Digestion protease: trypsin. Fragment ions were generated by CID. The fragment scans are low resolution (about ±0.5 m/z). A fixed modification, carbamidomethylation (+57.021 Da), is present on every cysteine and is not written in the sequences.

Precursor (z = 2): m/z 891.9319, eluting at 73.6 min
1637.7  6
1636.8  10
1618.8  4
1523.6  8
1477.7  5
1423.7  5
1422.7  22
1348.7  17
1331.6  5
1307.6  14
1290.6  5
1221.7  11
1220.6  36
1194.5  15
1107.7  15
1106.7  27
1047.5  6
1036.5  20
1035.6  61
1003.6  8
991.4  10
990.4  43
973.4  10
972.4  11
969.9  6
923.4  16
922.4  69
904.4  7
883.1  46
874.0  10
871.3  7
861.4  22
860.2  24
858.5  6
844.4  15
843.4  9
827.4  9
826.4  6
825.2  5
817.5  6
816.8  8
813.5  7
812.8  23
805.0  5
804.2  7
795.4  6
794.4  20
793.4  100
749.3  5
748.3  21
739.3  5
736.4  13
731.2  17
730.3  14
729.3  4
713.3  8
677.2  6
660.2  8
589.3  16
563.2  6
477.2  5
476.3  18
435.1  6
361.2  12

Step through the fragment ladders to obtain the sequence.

Precursor m/z 891.9319, charge 2+, neutral mass 1781.849 Da.

Start at 19.018 (water plus a proton) and follow the y series from the C-terminus:
y ion 361.2: +342.2 = a gap, perhaps R + W
y ion 476.3: +115.1 = D
y ion 589.3: +113.0 = L/I
y ion 736.4: +147.1 = tentatively F, or M(+15.99)
y ion 793.4: +57.0 = G
y ion 922.4: +129.0 = E
y ion 1035.6: +113.2 = L/I
y ion 1106.7: +71.1 = A
y ion 1220.6: +113.9 = N
y ion 1348.7: +128.1 = K/Q
y ion 1477.7: +129.0 = E
Last y ion to whole peptide (MH+): 305.2 = residues not identified by this step

b fragments, read from the N-terminus, starting with one proton (1.007):
b ion 435.1: +434.1 = residues not identified by this step
b ion 563.2: +128.1 = K/Q
b ion 677.2: +114.0 = N
b ion 748.3: +71.1 = A
b ion 990.4: +242.1 = a gap, perhaps E + L/I, or K/Q + N
b ion 1047.5: +57.1 = G
b ion 1194.5: +147.0 = tentatively F, or M(+15.99)
b ion 1307.6: +113.1 = L/I
b ion 1422.7: +115.1 = D
b ion 1523.6: +100.9 = T
b ion 1636.8: +113.2 = L/I
Gap between the last b ion and the whole peptide (MH+, less water): 128.0 = K/Q

The steps fix [305.2]E(K/Q)NALEG[147.0]LDTL(K/Q), where a mass stands for residues that they leave open. L is written for L/I.

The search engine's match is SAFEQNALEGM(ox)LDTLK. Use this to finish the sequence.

SAF accounts for the 305.2 gap (calc. 305.138).
M(ox) accounts for the 147.0 gap (calc. 147.035).
The whole peptide comes to 1781.851 Da, against 1781.849 measured.

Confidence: 0.99
Fragment annotation: 361.2 [y3]; 435.1 [b4]; 476.3 [y4]; 477.2 [y4 M+1]; 563.2 [b5]; 589.3 [y5]; 660.2 [b6-17]; 677.2 [b6]; 730.3 [b7-18]; 731.2 [b7-17]; 736.4 [y6]; 739.3 [y13^2]; 748.3 [b7]; 749.3 [b7 M+1]; 793.4 [y7]; 794.4 [y7 M+1]; 812.8 [y14^2]; 843.4 [b8-18]; 844.4 [b8-17]; 883.1 [prec-18^2]; 904.4 [y8-18]; 922.4 [y8]; 923.4 [y8 M+1]; 972.4 [b9-18]; 990.4 [b9]; 991.4 [b9 M+1]; 1035.6 [y9]; 1036.5 [y9 M+1]; 1047.5 [b10]; 1106.7 [y10]; 1107.7 [y10 M+1]; 1194.5 [b11]; 1220.6 [y11]; 1221.7 [y11 M+1]; 1290.6 [b12-17]; 1307.6 [b12]; 1331.6 [y12-17]; 1348.7 [y12]; 1422.7 [b13]; 1423.7 [b13 M+1]; 1477.7 [y13]; 1523.6 [b14]; 1618.8 [b15-18]; 1636.8 [b15]; 1637.7 [b15 M+1]